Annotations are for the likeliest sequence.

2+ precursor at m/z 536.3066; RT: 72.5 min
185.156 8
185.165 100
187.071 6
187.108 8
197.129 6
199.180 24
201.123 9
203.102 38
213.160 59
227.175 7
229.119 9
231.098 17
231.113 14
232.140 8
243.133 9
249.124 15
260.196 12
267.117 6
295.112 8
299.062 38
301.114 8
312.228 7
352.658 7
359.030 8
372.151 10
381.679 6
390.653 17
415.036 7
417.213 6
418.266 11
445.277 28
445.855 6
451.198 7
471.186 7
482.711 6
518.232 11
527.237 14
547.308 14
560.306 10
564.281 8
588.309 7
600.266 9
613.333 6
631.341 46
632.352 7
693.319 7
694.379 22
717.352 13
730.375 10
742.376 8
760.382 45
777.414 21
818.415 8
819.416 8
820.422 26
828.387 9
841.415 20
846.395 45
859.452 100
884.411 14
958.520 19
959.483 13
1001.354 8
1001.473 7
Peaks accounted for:
260.196	y2 +LK
445.277	y4 +GQ
560.306	y5 +D
631.341	y6 +A
760.382	y7 +E
859.452	y8 +V
958.520	y9 +V
213.160	b2 +IV
312.228	b3 +V
613.333	y6-H2O
742.376	y7-H2O
185.165	a2
187.071	int AD
201.123	int VE-CO
229.119	int VE
301.114	int DGQ
372.151	int ADGQ
Interpretation: IVVEADGQLK
Assignment confidence: 0.99
Calculated monoisotopic mass: 1070.5972 Da
Error: +1.4 ppm
Share of listed intensity explained: 45%
Cleavages seen: 7 of 9
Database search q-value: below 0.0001
Protein: Glutamate synthase [NADPH] large chain (gltB, Q8KFC6)
Taxon: Chlorobaculum tepidum
Precursor neutral mass: 1070.599 Da
Order not shown by the fragments: G7-Q8, L9-K10
Another precursor seems to contribute: ILEEIQDGR [z=2] - b2 227.175, y2 232.140, y5 588.309, y6 717.352, y7 846.395, y8 959.483

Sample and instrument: The biological source of the sample is Chlorobaculum tepidum TLS. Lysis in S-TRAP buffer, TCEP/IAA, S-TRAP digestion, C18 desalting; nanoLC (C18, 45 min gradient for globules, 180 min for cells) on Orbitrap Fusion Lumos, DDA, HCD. Digestion enzyme: trypsin. Fragmentation technique: HCD.